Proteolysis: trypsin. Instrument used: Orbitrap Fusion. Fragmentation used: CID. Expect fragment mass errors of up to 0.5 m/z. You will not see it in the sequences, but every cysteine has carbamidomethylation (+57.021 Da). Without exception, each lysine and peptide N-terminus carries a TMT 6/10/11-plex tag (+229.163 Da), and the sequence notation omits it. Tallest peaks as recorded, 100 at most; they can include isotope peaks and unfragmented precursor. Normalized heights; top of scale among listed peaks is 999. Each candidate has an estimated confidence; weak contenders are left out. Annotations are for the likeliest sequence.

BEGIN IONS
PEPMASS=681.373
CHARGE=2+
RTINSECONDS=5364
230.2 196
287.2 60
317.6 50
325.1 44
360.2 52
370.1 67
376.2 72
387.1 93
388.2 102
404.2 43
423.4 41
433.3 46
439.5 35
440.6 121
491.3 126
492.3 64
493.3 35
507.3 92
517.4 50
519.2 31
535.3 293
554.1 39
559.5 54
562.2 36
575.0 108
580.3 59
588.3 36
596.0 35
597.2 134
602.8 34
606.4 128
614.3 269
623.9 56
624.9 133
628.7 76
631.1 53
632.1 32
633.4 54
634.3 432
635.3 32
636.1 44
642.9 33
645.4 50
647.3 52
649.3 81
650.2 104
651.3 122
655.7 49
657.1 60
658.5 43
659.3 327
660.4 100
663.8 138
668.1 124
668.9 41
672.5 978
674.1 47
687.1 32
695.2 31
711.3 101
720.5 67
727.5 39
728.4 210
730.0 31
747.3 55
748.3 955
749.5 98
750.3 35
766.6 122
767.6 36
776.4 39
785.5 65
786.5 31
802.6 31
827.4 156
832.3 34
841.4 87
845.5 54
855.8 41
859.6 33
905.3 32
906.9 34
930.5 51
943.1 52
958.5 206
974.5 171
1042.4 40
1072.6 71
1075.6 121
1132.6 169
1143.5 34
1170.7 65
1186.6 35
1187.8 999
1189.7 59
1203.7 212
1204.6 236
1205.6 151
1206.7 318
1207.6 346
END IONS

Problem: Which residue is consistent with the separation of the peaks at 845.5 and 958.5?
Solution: Between the peaks lies a gap of 113.0, matching leucine or isoleucine (L/I), for which the residue mass is 113.1.

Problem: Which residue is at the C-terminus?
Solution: R = arginine.

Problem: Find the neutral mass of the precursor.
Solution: Subtract 1.00728 from the m/z and multiply the result by 2: 1360.731 Da.

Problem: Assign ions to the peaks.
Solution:
404.2: y3
614.3: y5
728.4: y6
827.4: y7
974.5: y8
1075.6: y9
287.2: b1
388.2: b2
535.3: b3
634.3: b4
748.3: b5
845.5: b6
958.5: b7
1072.6: b8
1187.8: b9
387.1: y3-NH3
597.2: y5-NH3
711.3: y6-NH3
1170.7: b9-NH3
360.2: a2
507.3: a3
606.4: a4
672.5: parent-H2O++
635.3: b4 isotope
749.5: b5 isotope

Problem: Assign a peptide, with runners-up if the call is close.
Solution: GTFVNPLNDR [confident, 99%]

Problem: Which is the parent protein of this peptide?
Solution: Guanine deaminase (PAPYR_11697, A0ABQ8U5Z1), residues 6 to 15.

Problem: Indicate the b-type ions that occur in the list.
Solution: b1, b2, b3, b4, b5, b6, b7, b8 and b9.

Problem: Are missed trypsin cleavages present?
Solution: No missed sites.